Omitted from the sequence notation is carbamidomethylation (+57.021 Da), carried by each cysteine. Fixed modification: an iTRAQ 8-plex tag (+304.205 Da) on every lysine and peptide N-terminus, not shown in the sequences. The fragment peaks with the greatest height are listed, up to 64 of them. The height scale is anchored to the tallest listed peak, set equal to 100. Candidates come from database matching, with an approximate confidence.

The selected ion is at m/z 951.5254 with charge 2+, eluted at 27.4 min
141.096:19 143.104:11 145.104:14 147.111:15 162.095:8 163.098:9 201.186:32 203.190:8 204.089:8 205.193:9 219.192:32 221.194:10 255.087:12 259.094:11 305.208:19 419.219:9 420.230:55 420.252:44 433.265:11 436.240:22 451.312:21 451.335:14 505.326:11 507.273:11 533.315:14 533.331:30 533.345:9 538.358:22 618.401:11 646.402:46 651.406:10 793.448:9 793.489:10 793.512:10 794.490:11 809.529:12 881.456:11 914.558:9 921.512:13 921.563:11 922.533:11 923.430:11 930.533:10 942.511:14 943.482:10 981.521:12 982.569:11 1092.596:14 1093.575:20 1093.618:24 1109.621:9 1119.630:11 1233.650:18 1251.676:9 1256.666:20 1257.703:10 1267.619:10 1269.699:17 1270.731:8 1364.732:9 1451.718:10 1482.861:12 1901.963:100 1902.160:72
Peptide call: DLIFQGDASISK
How sure: 99%
Alternatives: nothing close
Error: -18.8 ppm
Explained intensity: 37%
Bonds covered: 9 of 11
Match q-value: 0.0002
Precursor neutral mass: 1901.036 Da
Explained peaks: 305.208 -> tag ion, 420.230 -> b1, 451.312 -> y1, 505.326 -> a2, 533.331 -> b2, 538.358 -> y2, 618.401 -> a3, 646.402 -> b3, 651.406 -> y3, 793.489 -> b4, 809.529 -> y5, 921.512 -> b5, 942.511 -> p-H2O^2+, 981.521 -> y7, 1092.596 -> y8-NH3, 1093.575 -> b7, 1109.621 -> y8, 1233.650 -> b9-H2O, 1251.676 -> b9, 1256.666 -> y9, 1364.732 -> b10, 1451.718 -> b11, 1482.861 -> y11

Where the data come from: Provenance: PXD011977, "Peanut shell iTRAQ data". The sample was taken from Arachis hypogaea. Conditions of this sample: run type: fraction series; material: shell; extract: high-pH reversed-phase peptide fraction; itraq channels: mixed treatment conditions. The digesting enzyme was trypsin. Mass spectrometer: TripleTOF 5600.